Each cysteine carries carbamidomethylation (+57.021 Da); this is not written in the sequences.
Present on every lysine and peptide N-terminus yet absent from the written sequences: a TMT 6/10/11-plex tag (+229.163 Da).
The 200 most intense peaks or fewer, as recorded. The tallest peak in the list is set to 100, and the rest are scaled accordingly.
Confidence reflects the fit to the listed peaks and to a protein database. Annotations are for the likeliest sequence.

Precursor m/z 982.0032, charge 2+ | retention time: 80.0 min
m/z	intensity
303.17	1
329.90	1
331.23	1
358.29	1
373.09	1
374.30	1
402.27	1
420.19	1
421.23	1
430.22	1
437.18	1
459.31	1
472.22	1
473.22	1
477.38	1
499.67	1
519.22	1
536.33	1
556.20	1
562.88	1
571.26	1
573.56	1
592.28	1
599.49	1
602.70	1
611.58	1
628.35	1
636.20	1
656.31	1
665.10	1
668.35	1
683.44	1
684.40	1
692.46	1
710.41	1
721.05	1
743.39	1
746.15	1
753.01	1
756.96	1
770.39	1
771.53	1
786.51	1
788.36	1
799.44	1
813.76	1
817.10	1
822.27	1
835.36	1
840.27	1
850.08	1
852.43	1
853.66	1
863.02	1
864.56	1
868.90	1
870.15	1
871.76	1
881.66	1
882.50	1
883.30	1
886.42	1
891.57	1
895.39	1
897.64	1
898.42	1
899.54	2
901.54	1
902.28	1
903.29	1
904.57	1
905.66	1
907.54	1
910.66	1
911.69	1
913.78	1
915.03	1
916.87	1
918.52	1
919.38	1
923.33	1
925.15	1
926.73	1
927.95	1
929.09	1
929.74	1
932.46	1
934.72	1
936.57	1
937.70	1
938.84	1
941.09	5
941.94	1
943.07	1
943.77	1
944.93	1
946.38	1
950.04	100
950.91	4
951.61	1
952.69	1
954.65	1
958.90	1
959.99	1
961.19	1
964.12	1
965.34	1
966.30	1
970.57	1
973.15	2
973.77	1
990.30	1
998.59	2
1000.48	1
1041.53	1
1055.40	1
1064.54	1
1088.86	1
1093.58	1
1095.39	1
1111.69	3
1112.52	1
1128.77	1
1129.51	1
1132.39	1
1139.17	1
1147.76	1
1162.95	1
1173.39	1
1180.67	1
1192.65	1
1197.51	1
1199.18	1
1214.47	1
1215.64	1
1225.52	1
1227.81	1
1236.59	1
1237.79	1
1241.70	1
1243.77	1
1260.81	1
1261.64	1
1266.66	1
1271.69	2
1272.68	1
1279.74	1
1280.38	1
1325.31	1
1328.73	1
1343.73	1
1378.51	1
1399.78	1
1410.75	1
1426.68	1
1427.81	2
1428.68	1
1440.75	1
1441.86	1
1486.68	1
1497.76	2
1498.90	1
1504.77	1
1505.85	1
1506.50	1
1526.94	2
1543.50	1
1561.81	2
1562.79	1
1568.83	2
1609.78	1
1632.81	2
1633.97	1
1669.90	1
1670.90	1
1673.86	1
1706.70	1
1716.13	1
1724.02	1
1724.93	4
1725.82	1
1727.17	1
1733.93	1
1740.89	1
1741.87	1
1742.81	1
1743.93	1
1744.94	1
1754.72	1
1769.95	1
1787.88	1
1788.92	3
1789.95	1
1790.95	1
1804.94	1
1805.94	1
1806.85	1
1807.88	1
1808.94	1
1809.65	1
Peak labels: 1561.81 = y14, 998.59 = b8, 1111.69 = b9, 1427.81 = b12, 1526.94 = b13, 1788.92 = b15, 1112.52 = b9+i, 1428.68 = b12+i, 1562.79 = y14+i, 1789.95 = b15+i
Proposed sequence: TAGPQSQVLCGVVM[Oxidation]DR [90%]
Modified residues: oxidation on M14
Theoretical neutral mass: 1961.9866 Da
Mass error: +2.7 ppm
Bonds covered: 6 of 15
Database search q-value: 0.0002
Protein: Alpha-adducin (ADD1, P35611)
Protein positions: 516-531
Protein's organism: Homo sapiens
Order not shown by the fragments: T1-A2, G3-V8, C10-V12, M14-D15

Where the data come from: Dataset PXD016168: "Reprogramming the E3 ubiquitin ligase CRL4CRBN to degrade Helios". This one is from Homo sapiens. The digesting enzyme was trypsin. MS/MS on Orbitrap Fusion Lumos, fragmentation by CID. Fragment masses are of low resolution, good to about 0.5 m/z.